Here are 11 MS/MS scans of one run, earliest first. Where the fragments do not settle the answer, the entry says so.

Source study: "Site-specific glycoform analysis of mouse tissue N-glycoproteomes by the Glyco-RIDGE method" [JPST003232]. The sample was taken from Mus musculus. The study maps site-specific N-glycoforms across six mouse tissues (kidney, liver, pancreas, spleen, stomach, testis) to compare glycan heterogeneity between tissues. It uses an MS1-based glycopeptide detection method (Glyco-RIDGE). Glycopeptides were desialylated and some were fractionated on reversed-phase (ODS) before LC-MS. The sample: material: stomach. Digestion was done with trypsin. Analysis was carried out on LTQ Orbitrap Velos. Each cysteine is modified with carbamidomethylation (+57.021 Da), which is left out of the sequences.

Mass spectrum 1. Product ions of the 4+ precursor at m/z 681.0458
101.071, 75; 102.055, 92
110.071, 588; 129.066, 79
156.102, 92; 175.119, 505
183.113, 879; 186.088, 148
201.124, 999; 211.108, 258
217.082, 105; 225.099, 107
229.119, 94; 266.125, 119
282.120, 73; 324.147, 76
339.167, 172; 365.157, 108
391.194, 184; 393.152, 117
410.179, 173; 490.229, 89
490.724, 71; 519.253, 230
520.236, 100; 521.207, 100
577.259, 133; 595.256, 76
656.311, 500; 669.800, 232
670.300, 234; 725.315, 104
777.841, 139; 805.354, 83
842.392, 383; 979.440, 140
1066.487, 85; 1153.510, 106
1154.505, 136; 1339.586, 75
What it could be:
#1 EVQGSHQGQTDSQGQ(+0.98)SSHWHQTDR: 55%
#2 EVQGSHQGQTDSQ(+0.98)GQSSHWHQTDR: 40%
Assigned peaks under the best match:
immonium Q 101.071
a1 102.055
immonium H 110.071
y1 175.119
int QG 186.088
a2 201.124
b2-H2O 211.108
int TD 217.082
int SH 225.099
b2 229.119
int HQ 266.125
int GSH 282.120
int HW 324.147
b3-H2O 339.167
y3 391.194
int QGSH 410.179
y7^2+ 490.229
y4 519.253
y9^2+ 577.259
y5 656.311
y11^2+ 670.300
y12-H2O^2+ 725.315
y13^2+ 777.841
b8-H2O 805.354
y6 842.392
y7 979.440
y8 1066.487
y9 1153.510
y20^2+ 1154.505
y11 1339.586

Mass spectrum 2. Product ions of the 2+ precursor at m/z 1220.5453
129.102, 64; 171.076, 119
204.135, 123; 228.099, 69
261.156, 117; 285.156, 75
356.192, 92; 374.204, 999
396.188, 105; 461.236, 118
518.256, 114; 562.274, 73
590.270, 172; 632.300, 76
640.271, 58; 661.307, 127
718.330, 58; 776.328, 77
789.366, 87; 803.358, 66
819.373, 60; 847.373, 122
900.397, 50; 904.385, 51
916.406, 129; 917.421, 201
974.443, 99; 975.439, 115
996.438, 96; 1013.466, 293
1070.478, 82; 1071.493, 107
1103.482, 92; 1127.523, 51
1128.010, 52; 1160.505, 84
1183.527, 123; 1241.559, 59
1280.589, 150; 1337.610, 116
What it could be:
#1 GEP(+15.99)GPQGHAGAQGPP(+15.99)GPP(+15.99)GNNGSP(+15.99)GGK: 65%
#2 something else: 35%
Assigned peaks:
y1-H2O 129.102
int P(+15.99)G 171.076
y2 204.135
int P(+15.99)GG 228.099
y3 261.156
y4-H2O 356.192
y4 374.204
int P(+15.99)GPQ 396.188
y5 461.236
y6 518.256
int P(+15.99)GPQGH 590.270
y7 632.300
b8 776.328
y9 803.358
b18^2+ 819.373
b9 847.373
b10 904.385
y10 916.406
b11 975.439
y11-NH3 996.438
y11 1013.466
y12 1070.478
b12 1103.482
y25^2+ 1127.523
b13 1160.505
y13 1183.527
y14 1280.589
y15 1337.610

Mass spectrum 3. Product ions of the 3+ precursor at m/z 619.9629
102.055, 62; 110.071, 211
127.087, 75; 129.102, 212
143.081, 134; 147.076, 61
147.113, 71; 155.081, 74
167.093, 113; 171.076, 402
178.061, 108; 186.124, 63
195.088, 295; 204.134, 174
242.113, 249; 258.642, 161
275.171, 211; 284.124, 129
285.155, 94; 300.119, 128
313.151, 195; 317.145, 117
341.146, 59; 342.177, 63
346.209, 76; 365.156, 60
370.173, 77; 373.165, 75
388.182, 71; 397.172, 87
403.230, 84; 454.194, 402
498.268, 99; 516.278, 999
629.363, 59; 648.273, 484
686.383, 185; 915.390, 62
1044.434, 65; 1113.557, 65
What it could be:
#1 GHP(+15.99)GP(+15.99)P(+15.99)GPP(+15.99)GEQGLP(+15.99)GAAGK: 75%
#2 something else: 25%
Assigned peaks:
immonium E 102.055
immonium H 110.071
int GP-CO 127.087
y1-H2O 129.102
int AA 143.081
y1 147.113
int GP 155.081
a2 167.093
int P(+15.99)G 171.076
y2-H2O 186.124
b2 195.088
y2 204.134
int P(+15.99)GA 242.113
y6^2+ 258.642
y3 275.171
int P(+15.99)GP(+15.99) 284.124
int P(+15.99)GE 300.119
int P(+15.99)GAA 313.151
int GP(+15.99)P(+15.99)G 341.146
y4 346.209
b4 365.156
int P(+15.99)GAAG 370.173
b8^2+ 373.165
int P(+15.99)GP(+15.99)P(+15.99) 397.172
y5 403.230
int P(+15.99)GP(+15.99)P(+15.99)G 454.194
y6 516.278
y7 629.363
b7 648.273
y8 686.383
b10 915.390
b11 1044.434
y12 1113.557

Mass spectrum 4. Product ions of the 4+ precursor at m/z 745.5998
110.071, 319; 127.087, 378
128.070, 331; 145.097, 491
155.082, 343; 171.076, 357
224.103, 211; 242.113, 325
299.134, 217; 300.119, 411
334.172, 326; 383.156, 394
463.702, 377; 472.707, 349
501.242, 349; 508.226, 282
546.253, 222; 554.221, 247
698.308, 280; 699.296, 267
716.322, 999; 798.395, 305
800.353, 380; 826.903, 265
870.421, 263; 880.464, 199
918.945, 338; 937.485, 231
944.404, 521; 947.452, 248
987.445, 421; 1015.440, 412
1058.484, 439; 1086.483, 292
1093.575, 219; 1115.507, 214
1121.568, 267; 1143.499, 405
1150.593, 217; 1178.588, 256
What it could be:
#1 GERGTP(+15.99)GESGAAGPSGPIGSRGPSGAP(+15.99)GP(+15.99)DGNK: 40%
#2 something else: 60%
Assigned peaks:
int GP-CO 127.087
int GP 155.082
int P(+15.99)G 171.076
int GPS-H2O 224.103
int GPS 242.113
b6-NH3^2+ 299.134
int P(+15.99)GE 300.119
b10-H2O^2+ 463.702
b10^2+ 472.707
b5 501.242
b11^2+ 508.226
y5 546.253
y7-H2O 698.308
y7-NH3 699.296
y7 716.322
y17^2+ 798.395
b8 800.353
y18^2+ 826.903
y19^2+ 870.421
y20^2+ 918.945
b10 944.404
y21^2+ 947.452
a11 987.445
b11 1015.440
a12 1058.484
b12 1086.483
a13 1115.507
b13 1143.499

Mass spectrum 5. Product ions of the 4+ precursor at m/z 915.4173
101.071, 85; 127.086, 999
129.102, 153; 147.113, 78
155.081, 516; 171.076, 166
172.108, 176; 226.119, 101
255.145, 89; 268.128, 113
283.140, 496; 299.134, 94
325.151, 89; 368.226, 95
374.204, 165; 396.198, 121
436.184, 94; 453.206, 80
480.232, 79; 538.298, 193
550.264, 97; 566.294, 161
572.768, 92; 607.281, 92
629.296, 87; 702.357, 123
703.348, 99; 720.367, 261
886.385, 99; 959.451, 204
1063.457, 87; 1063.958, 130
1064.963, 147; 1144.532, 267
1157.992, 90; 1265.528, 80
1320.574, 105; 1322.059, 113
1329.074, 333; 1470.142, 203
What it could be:
#1 GPP(+15.99)GPQGLPGQP(+15.99)GTAGEP(+15.99)GRDGNP(+15.99)GSDGQP(+15.99)GRDGSP(+15.99)GGK: 35%
#2 something else: 65%
Assigned peaks:
immonium Q 101.071
a2 127.086
y1-H2O 129.102
y1 147.113
b2 155.081
int P(+15.99)G 171.076
int PQ 226.119
b3 268.128
int GPQ 283.140
int GQP(+15.99) 299.134
b4 325.151
y4 374.204
int P(+15.99)GPQG 453.206
y10^2+ 480.232
b6 550.264
int P(+15.99)GPQGL 566.294
y12^2+ 572.768
b7 607.281
b8-H2O 702.357
b8-NH3 703.348
b8 720.367
y28^3+ 886.385
y10 959.451
y22^2+ 1064.963
y12 1144.532
y24^2+ 1157.992
y28-NH3^2+ 1320.574
y28^2+ 1329.074
y31^2+ 1470.142

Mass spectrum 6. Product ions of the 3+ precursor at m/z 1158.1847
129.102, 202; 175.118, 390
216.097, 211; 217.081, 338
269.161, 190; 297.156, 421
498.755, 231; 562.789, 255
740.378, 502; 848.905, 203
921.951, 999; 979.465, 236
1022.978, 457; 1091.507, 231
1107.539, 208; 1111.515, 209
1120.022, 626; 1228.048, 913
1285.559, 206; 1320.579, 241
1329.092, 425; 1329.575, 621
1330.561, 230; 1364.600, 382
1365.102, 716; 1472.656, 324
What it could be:
#1 RGVSESQ(+0.98)ASDSEGHSDFSEGQAVGAHRQSGAGQR: 80%
#2 RGVSESQASDSEGHSDFSEGQAVGAHRQSGAGQR as its M+1 isotope: 10%
Assigned peaks under the best match:
y1 175.118
int QS 216.097
int SE 217.081
y9^2+ 498.755
y11^2+ 562.789
y15^2+ 740.378
y18^2+ 921.951
y19^2+ 979.465
y20^2+ 1022.978
y21^2+ 1091.507
y11-NH3 1107.539
y22-NH3^2+ 1111.515
y22^2+ 1120.022
y24^2+ 1228.048
y25^2+ 1285.559
y26-NH3^2+ 1320.579
y26^2+ 1329.092
y27^2+ 1364.600
y27^2+ 13C 1365.102
y29^2+ 1472.656

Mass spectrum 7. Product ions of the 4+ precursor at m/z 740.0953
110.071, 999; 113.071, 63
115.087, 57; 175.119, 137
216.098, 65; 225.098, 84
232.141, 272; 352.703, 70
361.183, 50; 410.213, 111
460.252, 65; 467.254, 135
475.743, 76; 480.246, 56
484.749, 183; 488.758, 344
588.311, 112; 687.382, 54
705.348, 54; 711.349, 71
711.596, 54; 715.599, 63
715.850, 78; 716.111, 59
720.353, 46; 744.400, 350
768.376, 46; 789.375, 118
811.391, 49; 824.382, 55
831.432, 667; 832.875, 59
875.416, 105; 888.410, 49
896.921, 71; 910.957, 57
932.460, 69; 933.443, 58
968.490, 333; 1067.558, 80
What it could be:
#1 RDRPRQ(+0.98)PS(+79.97)PSQSSDSQVHSGVQVEGR: 80%
#2 RDRPRQPS(+79.97)PSQ(+0.98)SSDSQVHSGVQVEGR: 5%
Assigned peaks under the best match:
immonium H 110.071
y1 175.119
int SQ 216.098
int HS 225.098
y2 232.141
y3 361.183
y4 460.252
y9-H2O^2+ 475.743
y9^2+ 484.749
b8-H3PO4^2+ 488.758
y5 588.311
y6 687.382
p-H3PO4^4+ 715.599
p-H3PO4^4+ 13C 715.850
y7 744.400
b14-H3PO4^2+ 789.375
y8 831.432
b16-H3PO4^2+ 896.921
y18-H2O^2+ 933.443
y9 968.490
y10 1067.558

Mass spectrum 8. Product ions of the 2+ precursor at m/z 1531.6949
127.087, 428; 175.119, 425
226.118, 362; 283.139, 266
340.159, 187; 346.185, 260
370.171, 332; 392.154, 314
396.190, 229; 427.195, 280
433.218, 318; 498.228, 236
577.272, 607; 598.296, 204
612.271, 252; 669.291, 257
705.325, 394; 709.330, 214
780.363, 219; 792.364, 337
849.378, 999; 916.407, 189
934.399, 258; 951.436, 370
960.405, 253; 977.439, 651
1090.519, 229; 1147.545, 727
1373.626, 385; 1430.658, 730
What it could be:
#1 GPQGPSGQAGNP(+15.99)GPQGTQGPEGLQGSQGSSGNR: 65%
#2 something else: 35%
Assigned peaks:
a2 127.087
y1 175.119
int PQ 226.118
b3 283.139
b4 340.159
y3 346.185
int QGPS 370.171
int P(+15.99)GPQ 396.190
y4 433.218
int PSGQAG 498.228
y6 577.272
y7 705.325
b8 709.330
b9 780.363
y8 792.364
y9 849.378
b11-NH3 934.399
b11 951.436
y10-NH3 960.405
y10 977.439
y11 1090.519
y12 1147.545
y14 1373.626
y15 1430.658

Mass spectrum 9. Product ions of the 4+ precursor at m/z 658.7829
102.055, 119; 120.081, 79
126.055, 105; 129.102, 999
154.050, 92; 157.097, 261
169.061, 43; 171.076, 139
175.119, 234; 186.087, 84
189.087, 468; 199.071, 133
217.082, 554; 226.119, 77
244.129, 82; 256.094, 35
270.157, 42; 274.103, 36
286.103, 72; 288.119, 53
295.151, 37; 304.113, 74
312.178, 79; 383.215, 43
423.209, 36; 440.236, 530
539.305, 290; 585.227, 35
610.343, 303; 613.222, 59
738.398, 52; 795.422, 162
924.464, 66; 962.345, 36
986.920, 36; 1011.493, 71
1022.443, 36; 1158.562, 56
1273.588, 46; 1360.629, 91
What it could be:
#1 GVSESQ(+0.98)ASDSEGHSDFSEGQAVGAHR: 85%
#2 GVSESQASDSEGHSDFSEGQAVGAHR as its M+1 isotope: 5%
Order not fixed by the main ion series: G1-V2, E4-Q6, S8-H13
Assigned peaks under the best match:
immonium E 102.055
immonium F 120.081
a2 129.102
b2 157.097
y1 175.119
int GQ 186.087
int SE-CO 189.087
int SE-H2O 199.071
int SE 217.082
b3-H2O 226.119
b3 244.129
int ASD-H2O 256.094
y5^2+ 270.157
int ASD 274.103
int SES-H2O 286.103
int SQ(+0.98)A 288.119
y2-NH3 295.151
int SES 304.113
y2 312.178
y3 383.215
y4-NH3 423.209
y4 440.236
y5 539.305
y6 610.343
y7 738.398
y8 795.422
y9 924.464
y19^2+ 986.920
y10 1011.493
y20^2+ 1022.443
y11 1158.562
y12 1273.588
y13 1360.629

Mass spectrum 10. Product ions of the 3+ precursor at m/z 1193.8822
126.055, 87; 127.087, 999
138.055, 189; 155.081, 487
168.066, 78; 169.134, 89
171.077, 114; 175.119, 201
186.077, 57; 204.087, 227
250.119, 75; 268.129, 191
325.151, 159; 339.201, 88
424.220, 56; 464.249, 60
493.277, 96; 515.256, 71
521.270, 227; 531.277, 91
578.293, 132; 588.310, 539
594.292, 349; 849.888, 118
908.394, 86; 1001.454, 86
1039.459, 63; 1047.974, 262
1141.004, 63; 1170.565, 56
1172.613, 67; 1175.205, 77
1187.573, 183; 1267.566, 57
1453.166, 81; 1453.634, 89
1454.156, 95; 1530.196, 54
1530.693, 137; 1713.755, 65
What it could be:
#1 GPP(+15.99)GPVGPP(+15.99)GSNGPVGEP(+15.99)GPEGPAGNDGTP(+15.99)GRDGAVGER: 30%
#2 something else: 70%
Assigned peaks:
a2 127.087
b2 155.081
int P(+15.99)G 171.077
y1 175.119
b3-H2O 250.119
b3 268.129
b4 325.151
int P(+15.99)GPVG 424.220
int PP(+15.99)GPV 464.249
a6 493.277
y10^2+ 515.256
b6 521.270
b7 578.293
y6 588.310
y12^2+ 594.292
y18^2+ 849.888
y22-NH3^2+ 1039.459
y22^2+ 1047.974
y24^2+ 1141.004
y12 1187.573
y27^2+ 1267.566
y33^2+ 1530.196
y33^2+ 13C 1530.693

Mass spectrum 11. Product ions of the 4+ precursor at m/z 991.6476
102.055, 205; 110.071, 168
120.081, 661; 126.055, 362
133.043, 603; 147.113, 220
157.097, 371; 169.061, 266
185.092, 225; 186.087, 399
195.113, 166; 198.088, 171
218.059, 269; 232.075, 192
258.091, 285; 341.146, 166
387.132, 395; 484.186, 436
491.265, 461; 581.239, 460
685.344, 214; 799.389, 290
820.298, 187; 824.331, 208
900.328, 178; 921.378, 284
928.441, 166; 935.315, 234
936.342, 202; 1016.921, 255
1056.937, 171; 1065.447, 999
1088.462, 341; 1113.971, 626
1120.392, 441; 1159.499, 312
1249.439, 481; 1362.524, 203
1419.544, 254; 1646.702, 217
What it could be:
#1 GQEDCRDGSDELGCASPPPCEPNEFACENGHCALK: 90%
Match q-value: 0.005
Peptide ends: one end was not made by the enzyme
Order not fixed by the main ion series: G1-Q2, E3-D10, C14-S16, P19-E21, P22-F25, C27-E28, G30-H31, C32-L34
Assigned peaks:
immonium E 102.055
immonium H 110.071
immonium F 120.081
immonium C(cam) 133.043
y1 147.113
int SP-CO 157.097
b2-NH3 169.061
int SP 185.092
b2 186.087
int PP 195.113
int GC 218.059
int CA 232.075
int PC 258.091
int EPN 341.146
int PCE 387.132
int PPCE 484.186
y4 491.265
int PPPCE 581.239
y6 685.344
y7 799.389
b8-H2O 900.328
y17^2+ 1016.921
y18-NH3^2+ 1056.937
y18^2+ 1065.447
y9 1088.462
y19^2+ 1113.971
b10 1120.392
y10 1159.499
b11 1249.439
b12 1362.524
b13 1419.544
y14 1646.702